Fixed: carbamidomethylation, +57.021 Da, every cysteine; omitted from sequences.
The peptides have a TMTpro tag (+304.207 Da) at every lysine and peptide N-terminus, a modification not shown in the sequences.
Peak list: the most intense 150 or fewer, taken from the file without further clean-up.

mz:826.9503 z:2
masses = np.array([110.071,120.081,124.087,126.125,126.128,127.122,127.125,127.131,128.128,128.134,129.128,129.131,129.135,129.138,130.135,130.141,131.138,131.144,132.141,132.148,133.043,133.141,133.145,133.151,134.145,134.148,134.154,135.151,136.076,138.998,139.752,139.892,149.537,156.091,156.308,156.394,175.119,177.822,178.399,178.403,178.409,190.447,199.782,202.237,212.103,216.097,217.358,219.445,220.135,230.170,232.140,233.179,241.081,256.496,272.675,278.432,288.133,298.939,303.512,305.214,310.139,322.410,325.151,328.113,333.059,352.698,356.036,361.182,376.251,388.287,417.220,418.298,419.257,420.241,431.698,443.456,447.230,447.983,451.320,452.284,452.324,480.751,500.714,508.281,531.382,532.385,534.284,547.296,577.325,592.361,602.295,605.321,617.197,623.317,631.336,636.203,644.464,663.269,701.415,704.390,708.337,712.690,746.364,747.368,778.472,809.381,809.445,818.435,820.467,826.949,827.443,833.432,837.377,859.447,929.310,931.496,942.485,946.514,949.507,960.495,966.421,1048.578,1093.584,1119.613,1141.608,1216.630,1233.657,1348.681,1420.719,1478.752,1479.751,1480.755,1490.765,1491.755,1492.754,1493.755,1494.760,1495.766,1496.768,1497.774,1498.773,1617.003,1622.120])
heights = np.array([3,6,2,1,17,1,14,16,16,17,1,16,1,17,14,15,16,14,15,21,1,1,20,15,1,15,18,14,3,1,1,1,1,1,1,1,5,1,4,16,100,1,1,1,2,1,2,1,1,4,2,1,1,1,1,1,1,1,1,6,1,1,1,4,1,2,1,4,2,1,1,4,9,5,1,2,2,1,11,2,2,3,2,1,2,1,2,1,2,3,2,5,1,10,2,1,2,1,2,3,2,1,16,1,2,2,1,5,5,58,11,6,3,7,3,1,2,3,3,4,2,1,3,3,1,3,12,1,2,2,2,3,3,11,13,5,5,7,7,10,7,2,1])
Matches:
1) DNAVEIFLTNGR, high
PTMs: only the fixed ones
Chemical formula: C66[13C]7H118N18[15N]2O23
Theoretical neutral mass: 1651.8854 Da
Error: +0.4 ppm
Explained intensity: 53%
Backbone bonds with an ion: 10 of 11
Taxon: Homo sapiens
Observed mass: 1651.886 Da
Stretches of unproven order: T9-N10
Peak labels: 826.949 [p 2+], 132.148 [reporter], 133.145 [reporter], 134.154 [reporter], 126.128 [reporter], 128.134 [reporter], 129.138 [reporter], 128.128 [reporter], 127.131 [reporter], 129.131 [reporter], 131.138 [reporter], 134.148 [reporter], 130.141 [reporter], 132.141 [reporter], 133.151 [reporter], 131.144 [reporter], 135.151 [reporter], 130.135 [reporter], 127.125 [reporter], 1233.657 [y11], 833.432 [b5], 120.081 [imm(F)], 305.214 [cleaved tag], 420.241 [b1], 605.321 [b3], 818.435 [p-NH3 2+], 820.467 [y7], 175.119 [y1], 949.507 [y8], 1216.630 [y11-NH3], 946.514 [b6], 1093.584 [b7], 704.390 [b4], 1119.613 [y10], 534.284 [b2], 447.230 [y4], 577.325 [a3], 232.140 [y2], 931.496 [y8-H2O], 1048.578 [y9], 129.128 [reporter], 129.135 [reporter], 133.141 [reporter], 134.145 [reporter], 126.125 [reporter], 127.122 [reporter]

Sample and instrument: This sample is of Homo sapiens origin. Enzyme: trypsin. The instrument in this experiment was Orbitrap Fusion Lumos; ions were fragmented by HCD.